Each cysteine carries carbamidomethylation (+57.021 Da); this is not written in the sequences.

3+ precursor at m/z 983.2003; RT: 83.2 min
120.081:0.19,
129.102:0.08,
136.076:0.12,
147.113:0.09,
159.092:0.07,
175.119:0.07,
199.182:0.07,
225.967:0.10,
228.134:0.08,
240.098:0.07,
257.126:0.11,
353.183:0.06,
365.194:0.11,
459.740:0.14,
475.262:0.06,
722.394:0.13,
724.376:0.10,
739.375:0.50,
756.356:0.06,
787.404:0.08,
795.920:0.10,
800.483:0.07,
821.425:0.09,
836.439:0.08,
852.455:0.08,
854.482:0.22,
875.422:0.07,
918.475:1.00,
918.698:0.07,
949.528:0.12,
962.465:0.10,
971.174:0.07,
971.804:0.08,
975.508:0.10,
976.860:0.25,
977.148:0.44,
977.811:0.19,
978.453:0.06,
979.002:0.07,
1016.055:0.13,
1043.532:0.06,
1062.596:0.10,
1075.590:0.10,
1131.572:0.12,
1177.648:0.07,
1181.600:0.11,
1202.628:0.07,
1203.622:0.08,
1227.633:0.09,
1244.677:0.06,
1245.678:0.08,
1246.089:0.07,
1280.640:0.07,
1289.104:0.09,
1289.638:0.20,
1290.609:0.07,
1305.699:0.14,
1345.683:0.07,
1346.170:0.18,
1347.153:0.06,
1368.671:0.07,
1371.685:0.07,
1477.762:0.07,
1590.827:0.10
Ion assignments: 147.11 [y1 +K], 724.38 [y6], 821.43 [y7 +P], 918.48 [y8 +P], 459.74 [y8²⁺], 1131.57 [y10 +NV], 1244.68 [y11 +I], 365.19 [b3 +HNL], 722.39 [b6 +PFI], 836.44 [b7 +N], 949.53 [b8 +I], 475.26 [b8²⁺], 1062.60 [b9 +L], 1177.65 [b10 +D], 1477.76 [b13 +ENG], 739.38 [b13²⁺], 1590.83 [b14 +L], 795.92 [b14²⁺], 852.46 [b15²⁺ +L], 129.10 [y1-H2O], 854.48 [y8-CH4SO], 1227.63 [y11-NH3], 353.18 [b6-NH3²⁺], 1289.64 [b11-NH3], 787.40 [b14-NH3²⁺], 228.13 [int. NL], 120.08 [F immonium], 136.08 [Y immonium], 1245.68 [y11 13C]
Rank 1: HNLPFINILDENGLLINVPPPYLGM[Oxidation]K
Probability: 99%
Mods: oxidation on M25 | Formula: C137H215N33O37S | Monoisotopic mass: 2946.5677 Da | Explained intensity: 55% | Bonds covered: 14 of 25 | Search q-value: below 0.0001

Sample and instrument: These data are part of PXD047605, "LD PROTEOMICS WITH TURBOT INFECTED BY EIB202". The sample is from Scophthalmus maximus. Experimental condition: material: liver lipid droplets; time: 48 hours post-injection; treatment: PBS injection (control). The digest was prepared with trypsin. Which instrument and fragmentation? Q Exactive HF and HCD.